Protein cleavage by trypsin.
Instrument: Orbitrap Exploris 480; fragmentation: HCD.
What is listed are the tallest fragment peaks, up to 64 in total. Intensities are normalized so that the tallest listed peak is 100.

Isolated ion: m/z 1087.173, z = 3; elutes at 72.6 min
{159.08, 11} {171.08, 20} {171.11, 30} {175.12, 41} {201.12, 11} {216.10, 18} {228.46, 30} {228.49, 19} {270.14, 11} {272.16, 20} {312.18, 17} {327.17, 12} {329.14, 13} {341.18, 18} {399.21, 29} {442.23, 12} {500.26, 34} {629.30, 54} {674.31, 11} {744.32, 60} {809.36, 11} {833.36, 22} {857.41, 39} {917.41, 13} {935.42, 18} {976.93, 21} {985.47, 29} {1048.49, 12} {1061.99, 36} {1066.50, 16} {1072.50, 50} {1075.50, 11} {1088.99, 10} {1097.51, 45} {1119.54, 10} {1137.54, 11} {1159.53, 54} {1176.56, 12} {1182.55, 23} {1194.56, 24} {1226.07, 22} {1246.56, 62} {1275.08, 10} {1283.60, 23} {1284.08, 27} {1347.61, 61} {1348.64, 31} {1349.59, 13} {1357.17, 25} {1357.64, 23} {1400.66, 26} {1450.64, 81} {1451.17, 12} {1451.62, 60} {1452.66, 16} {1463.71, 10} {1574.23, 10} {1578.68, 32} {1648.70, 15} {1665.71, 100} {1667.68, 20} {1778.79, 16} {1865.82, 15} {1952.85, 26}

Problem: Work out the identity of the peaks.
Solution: 175.12 y1 +R, 312.18 y2 +H, 399.21 y3 +S, 500.26 y4 +T, 629.30 y5 +E, 744.32 y6 +D, 857.41 y7 +L, 985.47 y8 +Q, 1072.50 y9 +S, 1159.53 y10 +S, 1246.56 y11 +S, 1347.61 y12 +T, 674.31 y12^2+, 1578.68 y14 +QC, 1665.71 y15 +S, 833.36 y15^2+, 1778.79 y16 +I, 1865.82 y17 +S, 1952.85 y18 +S, 976.93 y18^2+, 1061.99 y20^2+ +GL, 1097.51 y21^2+ +A, 1182.55 y23^2+ +GI, 1226.07 y24^2+ +S, 1283.60 y25^2+ +D, 1451.17 y28^2+ +TSF, 171.11 b2 +IG, 272.16 b3 +T, 809.36 b8, 1066.50 b11 +SGI, 1137.54 b12 +A, 1194.56 b13 +G, 1648.70 y15-NH3, 1088.99 y21-NH3^2+, 1275.08 y25-NH3^2+, 341.18 b4-H2O, 442.23 b5-H2O, 935.42 b10-H2O, 1048.49 b11-H2O, 1119.54 b12-H2O, 1176.56 b13-H2O, 1463.71 b16-H2O, 159.08 int GT, 201.12 int LS, 216.10 int SQ

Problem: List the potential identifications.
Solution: IGTSTSFDSGIAGLSSISQCTSSSQLDETSHR
Reliability: 0.99

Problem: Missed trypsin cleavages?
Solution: No, none.

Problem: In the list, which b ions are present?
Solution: b2, b3, b8, b11, b12 and b13.